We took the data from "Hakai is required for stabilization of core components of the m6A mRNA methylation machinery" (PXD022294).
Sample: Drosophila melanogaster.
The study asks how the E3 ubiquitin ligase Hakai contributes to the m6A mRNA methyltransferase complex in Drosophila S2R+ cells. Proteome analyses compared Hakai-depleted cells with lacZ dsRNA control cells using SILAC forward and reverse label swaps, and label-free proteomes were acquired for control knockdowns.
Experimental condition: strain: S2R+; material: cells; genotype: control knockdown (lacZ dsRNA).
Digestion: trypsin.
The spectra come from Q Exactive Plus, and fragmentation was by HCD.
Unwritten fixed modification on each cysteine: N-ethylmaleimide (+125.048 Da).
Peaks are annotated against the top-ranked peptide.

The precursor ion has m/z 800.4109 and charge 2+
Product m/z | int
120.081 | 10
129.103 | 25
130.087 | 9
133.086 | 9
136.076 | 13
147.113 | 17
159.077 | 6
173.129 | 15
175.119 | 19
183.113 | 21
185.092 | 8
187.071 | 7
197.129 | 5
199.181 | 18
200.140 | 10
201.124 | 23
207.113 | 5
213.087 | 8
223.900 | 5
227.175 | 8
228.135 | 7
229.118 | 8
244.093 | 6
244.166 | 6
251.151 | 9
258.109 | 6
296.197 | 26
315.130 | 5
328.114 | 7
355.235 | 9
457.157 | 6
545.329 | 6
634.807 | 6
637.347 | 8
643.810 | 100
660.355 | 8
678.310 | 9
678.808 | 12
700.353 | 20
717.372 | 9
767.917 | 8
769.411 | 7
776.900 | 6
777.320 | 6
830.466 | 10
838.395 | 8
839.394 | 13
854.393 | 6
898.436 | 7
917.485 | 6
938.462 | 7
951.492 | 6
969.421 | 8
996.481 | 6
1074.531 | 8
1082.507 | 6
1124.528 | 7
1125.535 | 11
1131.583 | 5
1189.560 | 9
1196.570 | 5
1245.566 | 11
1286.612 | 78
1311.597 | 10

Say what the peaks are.
- y12 2+, 643.810
- y12, 1286.612
- b3-H2O, 296.197
- y1-H2O, 129.103
- b2, 201.124
- b2-H2O, 183.113
- y13 2+, 700.353
- y1, 147.113
- a2, 173.129
- y8, 830.466
- y11, 1189.560
- y1-NH3, 130.087
- y6, 660.355
- y10, 1074.531
- internal-PD-CO, 185.092
- internal-ID, 229.118
- internal-PD, 213.087
- internal-EG, 187.071
- internal-PDD, 328.114
- internal-PDDE, 457.157
- internal-EG-CO, 159.077
- y5, 545.329
- y12-H2O 2+, 634.807

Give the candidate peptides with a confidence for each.
VTIPDDEGIDEVAVK, 0.99

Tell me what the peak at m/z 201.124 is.
The identity of the m/z 201.124 peak is b2: the first 2 residues (VT), charge 1+.

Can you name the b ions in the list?
b2.

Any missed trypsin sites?
None were missed.